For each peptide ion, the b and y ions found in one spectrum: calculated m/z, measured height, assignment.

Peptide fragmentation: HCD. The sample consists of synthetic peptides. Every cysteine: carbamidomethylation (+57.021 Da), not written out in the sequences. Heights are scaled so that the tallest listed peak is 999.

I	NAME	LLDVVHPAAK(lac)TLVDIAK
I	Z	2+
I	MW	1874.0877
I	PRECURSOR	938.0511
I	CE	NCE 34
MZ  Abund  Ion
147.1128  192  y1
218.1499  386  y2
227.1754  175  b2
331.2340  205  y3
342.2024  597  b3
441.2708  372  b4
446.2609  213  y4
540.3392  169  b5
545.3293  107  y5
558.8242  40  b10++
599.8557  125  y11++
609.3481  62  b11++
658.4134  62  y6
665.8901  20  b12++
668.3852  116  y12++
677.3981  407  b6
717.9194  23  y13++
759.4611  94  y7
767.4536  21  y14++
824.9670  18  y15++
845.4880  45  b8
916.5251  61  b9
959.5771  49  y8
1030.6143  67  y9
1101.6514  118  y10
1116.6411  113  b10
1198.7042  999  y11
1217.6888  146  b11
1330.7729  86  b12
1335.7631  246  y12
1429.8413  79  b13
1434.8315  60  y13
1544.8683  233  b14
1648.9269  16  y15
1657.9524  50  b15
1728.9895  25  b16

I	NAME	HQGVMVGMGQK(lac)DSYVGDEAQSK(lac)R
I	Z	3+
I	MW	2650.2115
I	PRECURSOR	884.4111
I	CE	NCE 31
MZ  Abund  Ion
175.1190  638  y1
266.1248  62  b2
375.2350  101  y2
420.6964  28  b8++
422.2146  202  b4
462.2671  222  y3
513.2364  17  b10++
553.2551  188  b5
590.3256  215  y4
612.7964  32  y10++
613.2944  53  b11++
652.3235  510  b6
661.3628  331  y5
670.8079  16  b12++
709.3450  59  b7
713.8259  158  y12++
714.3239  103  b13++
790.4053  381  y6
840.3855  245  b8
897.4070  88  b9
905.4323  325  y7
906.4240  52  y15++
931.4140  12  b17++
962.4537  999  y8
1000.4549  36  y17++
1025.4656  305  b10
1061.5222  849  y9
1095.4832  59  b20++
1165.0436  41  y20++
1225.5817  106  b11
1311.6176  86  y11
1340.6085  40  b12
1426.6445  34  y12
1427.6406  87  b13
1689.7723  41  b15

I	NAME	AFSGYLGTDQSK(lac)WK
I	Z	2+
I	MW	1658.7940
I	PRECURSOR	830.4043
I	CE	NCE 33
MZ  Abund  Ion
147.1128  571  y1
219.1128  731  b2
306.1448  162  b3
333.1921  491  y2
363.1663  133  b4
526.2296  220  b5
533.3082  348  y3
620.3402  381  y4
748.3988  277  y5
863.4258  174  y6
964.4734  309  y7
1021.4949  999  y8
1134.5790  381  y9

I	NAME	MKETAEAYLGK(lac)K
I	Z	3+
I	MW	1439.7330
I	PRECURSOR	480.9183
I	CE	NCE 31
MZ  Abund  Ion
147.1128  258  y1
259.1708  59  y4++
260.1427  27  b2
281.1387  14  b5++
340.7025  34  y5++
347.2289  119  y2
376.2211  2  y6++
381.1786  15  b7++
404.2504  999  y3
462.7102  19  b8++
490.2330  48  b4
517.3344  364  y4
561.2701  62  b5
591.3060  1  y10++
655.3535  6  y11++
680.3978  119  y5
690.3127  55  b6
751.4349  55  y6
761.3498  159  b7
880.4775  12  y7
924.4131  56  b8
951.5146  3  y8
1094.5187  2  b10
1181.6049  2  y10